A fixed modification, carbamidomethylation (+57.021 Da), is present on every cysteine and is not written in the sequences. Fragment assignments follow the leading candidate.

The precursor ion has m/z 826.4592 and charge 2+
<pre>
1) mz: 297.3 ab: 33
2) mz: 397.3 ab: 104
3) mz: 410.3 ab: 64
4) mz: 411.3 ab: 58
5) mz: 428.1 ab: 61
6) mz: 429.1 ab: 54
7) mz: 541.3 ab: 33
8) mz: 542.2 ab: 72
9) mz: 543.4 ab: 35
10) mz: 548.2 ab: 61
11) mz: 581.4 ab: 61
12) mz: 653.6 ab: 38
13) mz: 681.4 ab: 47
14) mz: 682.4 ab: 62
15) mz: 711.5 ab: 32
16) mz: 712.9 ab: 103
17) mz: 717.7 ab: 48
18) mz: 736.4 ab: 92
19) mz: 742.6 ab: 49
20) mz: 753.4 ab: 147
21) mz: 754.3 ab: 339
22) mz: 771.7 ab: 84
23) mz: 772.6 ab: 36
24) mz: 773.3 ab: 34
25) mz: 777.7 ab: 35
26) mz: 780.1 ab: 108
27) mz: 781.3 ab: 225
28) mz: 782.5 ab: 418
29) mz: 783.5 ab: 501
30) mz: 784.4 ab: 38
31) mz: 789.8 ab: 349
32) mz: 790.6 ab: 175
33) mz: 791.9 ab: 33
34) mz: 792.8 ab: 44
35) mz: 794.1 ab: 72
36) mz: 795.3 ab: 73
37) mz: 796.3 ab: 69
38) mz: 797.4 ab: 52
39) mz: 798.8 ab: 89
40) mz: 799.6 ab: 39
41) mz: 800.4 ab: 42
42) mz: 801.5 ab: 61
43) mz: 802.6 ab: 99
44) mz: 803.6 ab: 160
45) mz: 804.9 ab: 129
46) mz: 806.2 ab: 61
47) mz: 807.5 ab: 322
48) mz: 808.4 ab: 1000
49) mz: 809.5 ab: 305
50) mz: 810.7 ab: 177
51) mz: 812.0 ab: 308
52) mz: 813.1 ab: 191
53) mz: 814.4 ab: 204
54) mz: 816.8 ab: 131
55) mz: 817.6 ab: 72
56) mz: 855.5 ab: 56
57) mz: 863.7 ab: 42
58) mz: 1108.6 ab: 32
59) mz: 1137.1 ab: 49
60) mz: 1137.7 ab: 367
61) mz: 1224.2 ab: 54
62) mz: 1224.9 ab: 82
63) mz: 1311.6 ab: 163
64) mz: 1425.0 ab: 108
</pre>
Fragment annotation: y10 (1137.7), y12 (1311.6), y13 (1425.0), y13^2 (712.9), y11 (1224.9), b4-H2O (410.3), y7 (855.5), y6 (742.6)
Proposed peptides:
1. VQLSSPGQLFTALER[Label:13C(6)]: more likely than not, 75%

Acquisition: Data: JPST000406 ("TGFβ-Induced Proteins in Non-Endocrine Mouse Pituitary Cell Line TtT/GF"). The biological material was derived from Mus musculus. The sample: strain: TtT/GF; material: cultured cells; silac mix: vehicle (light) and SB431542 TGFβ receptor I inhibitor (heavy); fraction: fraction 11. For digestion, trypsin was used. Data acquired on LTQ Orbitrap. Fragment tolerance: 0.5 m/z.